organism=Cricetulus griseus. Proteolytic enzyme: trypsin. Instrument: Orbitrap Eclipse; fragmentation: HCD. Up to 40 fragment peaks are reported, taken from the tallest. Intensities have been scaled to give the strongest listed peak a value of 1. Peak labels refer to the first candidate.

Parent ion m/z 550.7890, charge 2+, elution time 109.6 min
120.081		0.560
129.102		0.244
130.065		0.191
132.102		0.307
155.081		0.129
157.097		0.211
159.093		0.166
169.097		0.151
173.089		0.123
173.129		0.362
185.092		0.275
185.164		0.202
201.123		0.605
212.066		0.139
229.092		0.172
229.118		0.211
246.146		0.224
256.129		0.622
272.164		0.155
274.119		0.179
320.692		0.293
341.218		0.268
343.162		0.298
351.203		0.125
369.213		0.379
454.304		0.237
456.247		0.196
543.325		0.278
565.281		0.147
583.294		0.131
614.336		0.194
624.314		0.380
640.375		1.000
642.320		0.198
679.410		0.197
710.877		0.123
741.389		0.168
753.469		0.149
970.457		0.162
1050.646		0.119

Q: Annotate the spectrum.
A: y1 +L 132.102 | y2 +N 246.146 | b2 +SP 185.092 | b3 +A 256.129 | b4 +I 369.213 | b5 +S 456.247 | b6 +W 642.320 | b7 +V 741.389 | y2-NH3 229.118 | y3-NH3 343.162 | b4-H2O 351.203 | b6-H2O 624.314 | a2 157.097 | a4 341.218 | immonium W 159.093

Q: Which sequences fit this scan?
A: SPAISWVNNL - 99%